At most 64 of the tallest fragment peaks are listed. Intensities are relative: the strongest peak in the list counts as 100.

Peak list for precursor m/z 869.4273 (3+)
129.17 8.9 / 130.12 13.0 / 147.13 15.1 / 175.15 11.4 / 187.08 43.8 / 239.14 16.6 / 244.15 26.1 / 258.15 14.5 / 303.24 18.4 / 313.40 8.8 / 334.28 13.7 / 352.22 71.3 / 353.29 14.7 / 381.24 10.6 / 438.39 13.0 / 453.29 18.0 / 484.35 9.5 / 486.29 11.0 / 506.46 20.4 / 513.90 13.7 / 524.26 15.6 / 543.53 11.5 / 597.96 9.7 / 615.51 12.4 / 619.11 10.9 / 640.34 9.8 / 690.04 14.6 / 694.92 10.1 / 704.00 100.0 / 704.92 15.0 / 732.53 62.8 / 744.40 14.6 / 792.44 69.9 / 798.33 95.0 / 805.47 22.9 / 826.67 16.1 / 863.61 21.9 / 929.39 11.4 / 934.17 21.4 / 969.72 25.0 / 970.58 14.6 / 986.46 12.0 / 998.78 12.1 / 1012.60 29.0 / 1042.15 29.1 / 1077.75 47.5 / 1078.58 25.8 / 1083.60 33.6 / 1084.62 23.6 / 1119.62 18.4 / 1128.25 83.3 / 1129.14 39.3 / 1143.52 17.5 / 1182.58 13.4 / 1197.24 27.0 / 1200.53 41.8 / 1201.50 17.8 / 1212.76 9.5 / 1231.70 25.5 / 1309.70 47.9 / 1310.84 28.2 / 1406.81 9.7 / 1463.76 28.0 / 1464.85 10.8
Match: TIHTASETNGMGPPEGGPQEAQLRK
Conf.: 99%
Molecular formula: C108H176N34O39S
Protein's organism: Homo sapiens
Residues the ladder does not order: T1-H3, T8-N9, G17-Q19, A21-L23
Matched peaks:
y_1-18 129.17
y_1-17 130.12
y_1 147.13
a_2 187.08
y_2 303.24
b_3-18 334.28
b_3 352.22
b_3 13C 353.29
b_4 453.29
y_9(2+) 513.90
b_5 524.26
y_5 615.51
b_13-18(2+) 640.34
y_13-18(2+) or y_20(3+) 694.92
y_13(2+) 704.00
y_14(2+) 732.53
y_6 744.40
y_15(2+) or y_23(3+) 798.33
y_16(2+) 826.67
precursor-18(3+) 863.61
y_18(2+) 934.17
y_19(2+) 998.78
b_10 1012.60
y_20(2+) 1042.15
y_21(2+) 1077.75
y_10 1083.60
y_10 13C 1084.62
y_22(2+) 1128.25
b_11 1143.52
b_12-18 1182.58
b_12 1200.53
b_12 13C 1201.50
y_11 1212.76
y_12 1309.70
y_12 13C 1310.84
y_13 1406.81
y_14 1463.76
y_14 13C 1464.85

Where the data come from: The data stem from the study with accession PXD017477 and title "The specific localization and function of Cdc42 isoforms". Sample origin: Homo sapiens. For digestion, trypsin was used. These are HCD spectra acquired on Orbitrap Fusion. The fragment scans are low resolution (about ±0.5 m/z).